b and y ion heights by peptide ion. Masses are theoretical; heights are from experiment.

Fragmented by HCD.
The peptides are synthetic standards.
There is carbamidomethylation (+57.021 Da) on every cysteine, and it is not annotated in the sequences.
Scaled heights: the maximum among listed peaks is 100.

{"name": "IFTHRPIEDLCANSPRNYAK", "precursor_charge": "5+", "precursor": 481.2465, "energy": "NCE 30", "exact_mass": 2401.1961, "peaks": [[147.11, 20.4, "y1"], [218.15, 5.4, "y2"], [261.16, 9.4, "b2"], [326.18, 4.3, "y5²⁺"], [362.21, 1.8, "b3"], [370.53, 4.2, "b9³⁺"], [374.71, 9.8, "y6²⁺"], [394.19, 6.3, "y10³⁺"], [418.22, 16.1, "y7²⁺"], [431.88, 1.3, "y11³⁺"], [433.26, 3.4, "b7²⁺"], [475.25, 29.6, "y8²⁺"], [497.78, 6.6, "b8²⁺"], [510.76, 76.0, "y9²⁺"], [552.27, 1.9, "b14³⁺"], [555.29, 100.0, "b9²⁺"], [590.78, 43.9, "y10²⁺"], [611.83, 23.0, "b10²⁺"], [635.32, 2.1, "y16³⁺"], [651.36, 2.5, "y5"], [655.37, 3.6, "b5"], [691.85, 2.6, "b11²⁺"], [748.41, 11.7, "y6"], [835.44, 6.0, "y7"], [874.43, 6.0, "y15²⁺"], [949.48, 3.8, "y8"], [1109.57, 7.4, "b9"], [1222.66, 1.5, "b10"]]}

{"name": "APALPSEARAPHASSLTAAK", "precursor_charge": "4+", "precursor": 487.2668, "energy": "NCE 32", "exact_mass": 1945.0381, "peaks": [[147.11, 8.8, "y1"], [169.10, 43.9, "b2"], [218.15, 7.3, "y2"], [240.13, 10.8, "b3"], [289.19, 4.5, "y3"], [353.22, 3.5, "b4"], [390.23, 6.4, "y4"], [400.22, 4.0, "b12³⁺"], [427.57, 6.0, "y13³⁺"], [443.24, 0.6, "y9²⁺"], [447.25, 4.7, "b9²⁺"], [452.91, 0.8, "b14³⁺"], [482.76, 0.6, "b10²⁺"], [491.77, 0.6, "y10²⁺"], [499.60, 2.1, "y15³⁺"], [503.32, 2.8, "y5"], [527.29, 0.7, "y11²⁺"], [531.29, 1.9, "b11²⁺"], [531.95, 100.0, "y16³⁺"], [569.64, 11.7, "y17³⁺"], [590.35, 8.2, "y6"], [593.32, 3.9, "y18³⁺"], [599.82, 0.9, "b12²⁺"], [605.34, 0.7, "y12²⁺"], [625.67, 2.1, "y19³⁺"], [640.86, 7.9, "y13²⁺"], [677.38, 16.5, "y7"], [705.38, 8.5, "y14²⁺"], [737.38, 0.5, "b8"], [748.42, 14.3, "y8"], [748.89, 27.4, "y15²⁺"], [797.42, 57.9, "y16²⁺"], [829.44, 0.6, "b17²⁺"], [853.96, 1.5, "y17²⁺"], [885.48, 0.5, "y9"], [889.48, 1.9, "y18²⁺"], [893.48, 0.7, "b9"], [964.52, 0.5, "b10"], [982.53, 0.7, "y10"]]}

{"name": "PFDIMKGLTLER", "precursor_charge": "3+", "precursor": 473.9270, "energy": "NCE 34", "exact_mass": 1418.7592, "peaks": [[175.12, 22.4, "y1"], [245.13, 12.4, "b2"], [259.65, 2.2, "y4²⁺"], [304.16, 7.1, "y2"], [360.16, 43.3, "b3"], [395.20, 3.5, "b7²⁺"], [408.75, 19.7, "y7²⁺"], [417.25, 15.2, "y3"], [473.24, 19.9, "b4"], [474.27, 91.4, "y8²⁺"], [502.27, 1.5, "b9²⁺"], [518.29, 42.2, "y4"], [530.81, 11.3, "y9²⁺"], [588.33, 25.5, "y10²⁺"], [604.28, 2.8, "b5"], [631.38, 13.4, "y5"], [661.86, 32.4, "y11²⁺"], [688.40, 100.0, "y6"], [789.40, 1.9, "b7"], [816.49, 36.3, "y7"], [947.53, 19.8, "y8"], [1060.62, 2.5, "y9"]]}

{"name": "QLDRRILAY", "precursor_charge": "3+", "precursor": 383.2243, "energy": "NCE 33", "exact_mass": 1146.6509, "peaks": [[182.08, 100.0, "y1"], [242.15, 1.0, "b2"], [253.12, 19.6, "y2"], [335.19, 25.5, "b5²⁺"], [357.18, 1.0, "b3"], [391.74, 22.4, "b6²⁺"], [396.25, 41.2, "y6²⁺"], [448.28, 41.7, "b7²⁺"], [453.76, 15.1, "y7²⁺"], [483.80, 27.6, "b8²⁺"], [510.30, 32.1, "y8²⁺"], [513.28, 4.1, "b4"], [669.38, 17.9, "b5"], [895.55, 1.8, "b7"]]}

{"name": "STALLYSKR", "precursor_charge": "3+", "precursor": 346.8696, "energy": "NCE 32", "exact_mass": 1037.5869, "peaks": [[175.12, 72.8, "y1"], [189.09, 8.4, "b2"], [277.16, 8.3, "y4²⁺"], [303.21, 7.9, "y2"], [333.70, 6.3, "y5²⁺"], [390.24, 48.5, "y6²⁺"], [390.25, 48.5, "y3"], [553.31, 100.0, "y4"], [649.36, 5.9, "b6"], [666.39, 77.1, "y5"], [779.48, 11.8, "y6"]]}